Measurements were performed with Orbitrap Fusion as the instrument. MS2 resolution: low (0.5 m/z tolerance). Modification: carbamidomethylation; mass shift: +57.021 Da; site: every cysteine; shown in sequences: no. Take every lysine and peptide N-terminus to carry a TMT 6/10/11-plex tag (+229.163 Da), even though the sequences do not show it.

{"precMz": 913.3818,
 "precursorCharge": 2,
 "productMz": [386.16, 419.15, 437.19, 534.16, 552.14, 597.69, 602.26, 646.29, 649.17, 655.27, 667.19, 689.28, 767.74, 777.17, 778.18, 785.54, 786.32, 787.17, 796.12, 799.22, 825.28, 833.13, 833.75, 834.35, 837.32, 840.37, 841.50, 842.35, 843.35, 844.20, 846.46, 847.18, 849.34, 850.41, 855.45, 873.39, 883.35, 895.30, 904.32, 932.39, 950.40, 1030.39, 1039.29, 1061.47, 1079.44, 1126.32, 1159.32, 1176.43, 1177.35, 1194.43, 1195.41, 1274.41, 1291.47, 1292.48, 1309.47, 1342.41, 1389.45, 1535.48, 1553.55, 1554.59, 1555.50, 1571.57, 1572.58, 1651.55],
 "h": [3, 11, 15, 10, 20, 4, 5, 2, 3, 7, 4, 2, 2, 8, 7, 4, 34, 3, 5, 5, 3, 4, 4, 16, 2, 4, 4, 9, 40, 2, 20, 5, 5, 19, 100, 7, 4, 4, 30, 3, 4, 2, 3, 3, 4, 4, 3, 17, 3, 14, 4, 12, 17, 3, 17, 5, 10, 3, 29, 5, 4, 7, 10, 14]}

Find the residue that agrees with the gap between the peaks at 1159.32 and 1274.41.
The peaks are 115.09 apart, matching aspartate (D) with residue mass 115.03.

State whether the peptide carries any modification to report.
Modified: yes (phosphorylation on S3).

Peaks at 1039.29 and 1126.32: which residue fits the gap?
The gap amounts to 87.03; the matching residue is serine (S) at residue mass 87.03.

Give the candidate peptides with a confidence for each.
RFS[Phospho]SGGEEDDFDR [very likely, 90%]; RFSS[Phospho]GGEEDDFDR [long shot, 10%]
The site of the modification is ambiguous.

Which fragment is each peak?
386.16 is b1, 419.15 is y3-H2O, 437.19 is y3, 534.16 is y4-H2O, 552.14 is y4, 602.26 is b3-H3PO4, 646.29 is b10-H3PO4^2+, 649.17 is y5-H2O, 667.19 is y5, 689.28 is b4-H3PO4, 873.39 is a6, 883.35 is b6-H2O, 904.32 is precursor-H2O^2+, 932.39 is b7-H3PO4, 1030.39 is b7, 1039.29 is y9, 1061.47 is b8-H3PO4, 1126.32 is y10, 1159.32 is b8, 1176.43 is b9-H3PO4, 1177.35 is b9-H3PO4 iso1, 1195.41 is y11-H3PO4, 1274.41 is b9, 1291.47 is b10-H3PO4, 1292.48 is b10-H3PO4 iso1, 1342.41 is y12-H3PO4, 1389.45 is b10, 1553.55 is b12-H3PO4, 1554.59 is b12-H3PO4 iso1, 1651.55 is b12